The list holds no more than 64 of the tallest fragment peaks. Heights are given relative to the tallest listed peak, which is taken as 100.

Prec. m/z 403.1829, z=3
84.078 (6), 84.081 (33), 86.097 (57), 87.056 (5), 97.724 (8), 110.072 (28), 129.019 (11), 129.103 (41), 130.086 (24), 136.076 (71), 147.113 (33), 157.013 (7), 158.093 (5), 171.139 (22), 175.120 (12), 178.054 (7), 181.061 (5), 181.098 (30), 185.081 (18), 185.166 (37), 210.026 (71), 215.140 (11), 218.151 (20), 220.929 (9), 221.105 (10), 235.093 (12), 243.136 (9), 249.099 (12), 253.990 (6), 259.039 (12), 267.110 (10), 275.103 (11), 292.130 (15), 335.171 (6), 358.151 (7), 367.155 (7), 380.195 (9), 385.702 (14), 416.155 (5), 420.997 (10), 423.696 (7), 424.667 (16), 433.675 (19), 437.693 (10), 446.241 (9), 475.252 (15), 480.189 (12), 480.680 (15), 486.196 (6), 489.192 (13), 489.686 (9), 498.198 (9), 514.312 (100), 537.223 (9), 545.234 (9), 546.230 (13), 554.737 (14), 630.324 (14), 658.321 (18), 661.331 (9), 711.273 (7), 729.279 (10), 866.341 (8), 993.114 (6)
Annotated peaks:
m/z 86.097: Imm-L/I
m/z 87.056: Imm-N
m/z 110.072: Imm-H
m/z 185.166: a2
m/z 235.093: y2
m/z 380.195: int IEH
m/z 424.667: y7-H2O^2
m/z 433.675: y7^2
m/z 486.196: y4
m/z 489.192: y8-H2O^2
m/z 489.686: y8-NH3^2
m/z 498.198: y8^2
m/z 546.230: y9-NH3^2
m/z 554.737: y9^2
m/z 711.273: y6-H2O
m/z 729.279: y6
m/z 866.341: y7
Candidates:
- VIEHDQNHTD - 99%
Modifications: none; Formula: C49H74N16O20; Theoretical neutral mass: 1206.5265 Da; Matched intensity: 25%; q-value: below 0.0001; Protein match: Na(+)/H(+) antiporter subunit F1 (mnhF1, P60694); Location: 88-97; Organism: Staphylococcus aureus; Measured neutral mass: 1206.527 Da

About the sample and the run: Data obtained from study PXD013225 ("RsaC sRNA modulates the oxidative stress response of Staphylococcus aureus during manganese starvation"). The sample material stems from Staphylococcus aureus. The sample: material: cytoplasmic proteins; method: label-free nanoLC-MS/MS. The peptides result from digestion with trypsin.